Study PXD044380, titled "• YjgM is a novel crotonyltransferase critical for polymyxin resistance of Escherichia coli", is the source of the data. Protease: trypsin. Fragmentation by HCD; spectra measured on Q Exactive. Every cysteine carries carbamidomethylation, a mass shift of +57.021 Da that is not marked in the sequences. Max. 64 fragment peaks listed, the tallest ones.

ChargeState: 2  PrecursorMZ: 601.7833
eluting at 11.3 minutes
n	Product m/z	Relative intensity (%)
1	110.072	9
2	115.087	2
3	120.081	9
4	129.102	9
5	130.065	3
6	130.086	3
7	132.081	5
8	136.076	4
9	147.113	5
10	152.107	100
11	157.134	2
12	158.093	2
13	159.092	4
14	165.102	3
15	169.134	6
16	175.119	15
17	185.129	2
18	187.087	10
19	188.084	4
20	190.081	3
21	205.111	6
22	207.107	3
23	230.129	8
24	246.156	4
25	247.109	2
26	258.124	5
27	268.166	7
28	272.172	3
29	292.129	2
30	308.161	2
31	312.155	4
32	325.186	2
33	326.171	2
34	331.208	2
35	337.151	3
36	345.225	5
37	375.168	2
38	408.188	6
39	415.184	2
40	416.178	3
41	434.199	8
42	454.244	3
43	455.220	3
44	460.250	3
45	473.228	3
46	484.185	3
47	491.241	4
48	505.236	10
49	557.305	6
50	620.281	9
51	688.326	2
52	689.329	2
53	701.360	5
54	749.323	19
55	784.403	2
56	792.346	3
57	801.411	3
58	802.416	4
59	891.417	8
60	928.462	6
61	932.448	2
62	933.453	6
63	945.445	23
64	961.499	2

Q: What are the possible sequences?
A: AWK[+68.0262]EECGVR
Probability: 99%
Not ruled out: none found

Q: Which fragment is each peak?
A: y1-NH3 158.093 | immonium W 159.092 | y1 175.119 | a2 230.129 | b2 258.124 | y3 331.208 | y6²⁺ 375.168 | b3 454.244 | y7²⁺ 473.228 | y4 491.241 | y5 620.281 | y6 749.323 | y7 945.445

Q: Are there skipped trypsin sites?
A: The peptide contains none.